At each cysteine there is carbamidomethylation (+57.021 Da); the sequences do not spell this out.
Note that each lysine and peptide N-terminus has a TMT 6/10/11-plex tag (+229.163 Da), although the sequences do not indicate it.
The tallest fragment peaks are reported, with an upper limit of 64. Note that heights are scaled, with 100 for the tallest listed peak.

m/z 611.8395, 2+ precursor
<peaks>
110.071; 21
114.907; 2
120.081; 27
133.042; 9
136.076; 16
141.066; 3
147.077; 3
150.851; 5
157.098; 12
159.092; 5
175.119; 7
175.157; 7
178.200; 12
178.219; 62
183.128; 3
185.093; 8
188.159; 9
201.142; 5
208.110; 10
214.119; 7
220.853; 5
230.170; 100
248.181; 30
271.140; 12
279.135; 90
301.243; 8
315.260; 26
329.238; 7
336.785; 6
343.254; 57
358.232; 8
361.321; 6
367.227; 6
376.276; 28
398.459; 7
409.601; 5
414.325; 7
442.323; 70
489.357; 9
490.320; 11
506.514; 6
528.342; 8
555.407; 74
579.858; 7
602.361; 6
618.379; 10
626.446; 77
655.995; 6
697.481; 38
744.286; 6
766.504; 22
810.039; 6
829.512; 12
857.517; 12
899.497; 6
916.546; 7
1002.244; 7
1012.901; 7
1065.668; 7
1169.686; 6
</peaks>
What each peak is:
279.14  y2 +PY
343.25  b1 +L
442.32  b2 +V
555.41  b3 +L
626.45  b4 +A
697.48  b5 +A
857.52  b6 +C
315.26  a1
414.33  a2
829.51  a6
157.10  SP-CO internal
185.09  SP internal
133.04  C(cam) immonium
136.08  Y immonium
230.17  intact tag
Candidates:
1. LVLAACSPY [99%]
Mods: only the fixed ones
Formula: C53[13C]4H92N11[15N]O15S
Monoisotopic mass: 1221.6630 Da
Precursor error: +1.2 ppm
Intensity explained: 57%
From protein: Kelch-like protein 40 (Klhl40, Q9D783)
Species: Mus musculus
Cleavage: one end was not made by the enzyme
Residues whose order the peaks leave open: P8-Y9

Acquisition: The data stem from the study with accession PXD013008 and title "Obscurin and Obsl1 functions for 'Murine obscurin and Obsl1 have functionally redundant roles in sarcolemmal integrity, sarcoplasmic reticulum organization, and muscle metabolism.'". Sampled organism(s): Mus musculus. Sample details: run type: fraction series; material: soleus muscle. Protein cleavage by trypsin. Spectra were recorded on LTQ Orbitrap Elite using HCD fragmentation.